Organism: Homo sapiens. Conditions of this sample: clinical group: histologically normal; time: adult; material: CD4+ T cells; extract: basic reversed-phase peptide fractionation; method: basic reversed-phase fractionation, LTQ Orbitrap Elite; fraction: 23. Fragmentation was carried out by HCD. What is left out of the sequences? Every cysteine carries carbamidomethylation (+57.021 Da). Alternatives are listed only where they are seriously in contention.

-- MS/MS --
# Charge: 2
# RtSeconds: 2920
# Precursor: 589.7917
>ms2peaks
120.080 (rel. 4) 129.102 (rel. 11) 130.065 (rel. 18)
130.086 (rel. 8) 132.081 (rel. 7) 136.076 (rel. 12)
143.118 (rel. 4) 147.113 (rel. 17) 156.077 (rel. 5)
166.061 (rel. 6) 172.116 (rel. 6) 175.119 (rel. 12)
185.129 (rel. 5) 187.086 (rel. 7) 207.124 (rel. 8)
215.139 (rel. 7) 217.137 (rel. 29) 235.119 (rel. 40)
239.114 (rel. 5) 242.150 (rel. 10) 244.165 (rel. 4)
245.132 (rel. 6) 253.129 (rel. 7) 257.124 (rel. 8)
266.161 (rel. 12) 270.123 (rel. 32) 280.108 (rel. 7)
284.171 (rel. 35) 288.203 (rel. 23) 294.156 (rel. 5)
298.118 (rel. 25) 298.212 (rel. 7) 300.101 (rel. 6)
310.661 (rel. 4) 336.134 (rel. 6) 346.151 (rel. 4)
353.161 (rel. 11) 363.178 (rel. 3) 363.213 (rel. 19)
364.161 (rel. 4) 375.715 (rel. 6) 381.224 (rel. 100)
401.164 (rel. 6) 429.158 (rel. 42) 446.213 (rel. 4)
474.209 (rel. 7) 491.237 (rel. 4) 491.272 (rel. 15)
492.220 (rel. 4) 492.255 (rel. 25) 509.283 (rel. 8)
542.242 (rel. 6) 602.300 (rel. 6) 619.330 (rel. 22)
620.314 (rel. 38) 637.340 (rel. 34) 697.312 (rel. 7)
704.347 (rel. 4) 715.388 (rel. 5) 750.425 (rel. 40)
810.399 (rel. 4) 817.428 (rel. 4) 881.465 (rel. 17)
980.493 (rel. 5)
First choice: [Gln->pyro-Glu]-QWMIQQPHK (very high, 99%)
Chemical formula: C54H79N15O13S; Precursor error: -1.2 ppm; Explained intensity: 71%; Protein match: Adenosine kinase (ADK, P55263); Location: 91-99; Organism: Homo sapiens; Precursor neutral mass: 1177.569 Da
Peak assignments:
129.102: y1-18
130.086: y1-17
147.113: y1
207.124: int PH-28
217.137: int MI-28
235.119: int PH
242.150: int IQ
245.132: int MI
257.124: int QQ
266.161: y2-18
270.123: a2
280.108: b2-18
284.171: y2
298.118: b2
310.661: y5-17(2+)
363.178: int QPH
363.213: y3-18
375.715: y6(2+)
381.224: y3
401.164: a3
429.158: b3
491.237: int QQPH
491.272: y4-18
492.255: y4-17
509.283: y4
542.242: b4
620.314: y5-17
637.340: y5
750.425: y6
881.465: y7